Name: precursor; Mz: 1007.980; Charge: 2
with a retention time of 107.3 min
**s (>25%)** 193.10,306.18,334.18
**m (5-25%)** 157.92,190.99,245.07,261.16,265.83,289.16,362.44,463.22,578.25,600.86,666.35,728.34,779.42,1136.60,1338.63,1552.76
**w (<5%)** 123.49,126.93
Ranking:
1) [+57.0215]-YLEDVSDEDIINYEIK | 0.35
Assigned peaks: y5+ (666.35), y6+ (779.42), y9+ (1136.60), y11+ (1338.63), y13+ (1552.76), b2+ (334.18), b3+ (463.22), b4+ (578.25), a1+ (193.10), a2+ (306.18)

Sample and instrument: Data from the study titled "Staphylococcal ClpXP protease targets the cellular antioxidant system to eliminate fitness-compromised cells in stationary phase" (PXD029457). organism=Staphylococcus aureus. Proteolysis was carried out with trypsin. Instrument = Orbitrap Fusion Lumos.